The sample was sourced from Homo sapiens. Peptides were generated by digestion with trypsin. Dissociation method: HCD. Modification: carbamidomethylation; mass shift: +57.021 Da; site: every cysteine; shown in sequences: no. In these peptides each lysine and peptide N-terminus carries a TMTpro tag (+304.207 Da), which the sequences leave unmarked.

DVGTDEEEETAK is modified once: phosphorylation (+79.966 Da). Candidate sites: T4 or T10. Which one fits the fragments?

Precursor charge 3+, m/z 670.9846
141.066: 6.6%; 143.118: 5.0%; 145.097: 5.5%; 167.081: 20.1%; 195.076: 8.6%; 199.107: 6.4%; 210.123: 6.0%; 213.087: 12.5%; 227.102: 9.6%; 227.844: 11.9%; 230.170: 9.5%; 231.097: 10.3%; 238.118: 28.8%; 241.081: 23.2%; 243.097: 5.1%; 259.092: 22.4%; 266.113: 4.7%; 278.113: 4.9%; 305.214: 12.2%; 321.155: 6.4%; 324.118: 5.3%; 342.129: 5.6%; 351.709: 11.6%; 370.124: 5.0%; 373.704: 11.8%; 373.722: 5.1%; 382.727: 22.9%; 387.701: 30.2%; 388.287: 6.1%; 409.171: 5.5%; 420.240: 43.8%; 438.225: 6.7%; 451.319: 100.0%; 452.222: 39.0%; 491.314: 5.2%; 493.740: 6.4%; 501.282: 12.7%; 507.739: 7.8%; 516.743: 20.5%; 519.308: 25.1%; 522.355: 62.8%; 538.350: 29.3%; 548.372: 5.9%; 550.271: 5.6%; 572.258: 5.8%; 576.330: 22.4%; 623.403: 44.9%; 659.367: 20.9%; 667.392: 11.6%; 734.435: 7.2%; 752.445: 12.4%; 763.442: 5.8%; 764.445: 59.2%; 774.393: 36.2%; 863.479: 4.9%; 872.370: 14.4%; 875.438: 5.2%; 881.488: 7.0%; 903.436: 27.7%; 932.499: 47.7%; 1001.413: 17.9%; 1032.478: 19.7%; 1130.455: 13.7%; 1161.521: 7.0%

The modification sits at T4, so the peptide is DVGT[Phospho]DEEEETAK. Supporting ion data: y3+ at 623.403, b5+ at 872.370 and b6+ at 1001.413. Fit: T4, not T10.

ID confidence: 0.99
Explained peaks: 451.319 y1+; 522.355 y2+; 623.403 y3+; 420.240 b1+; 774.393 b5-H3PO4+; 903.436 b6-H3PO4+; 519.308 b2+; 241.081 int(EE-H2O); 576.330 b3+; 259.092 int(EE); 659.367 b4-H3PO4+; 1032.478 b7-H3PO4+; 1001.413 b6+; 872.370 b5+; 1130.455 b7+; 213.087 int(ET-H2O); 752.445 y4+; 305.214 tag ion; 231.097 int(ET); 734.435 y4-H2O+; 881.488 y5+; 1161.521 b8-H3PO4+; 491.314 a2+; 863.479 y5-H2O+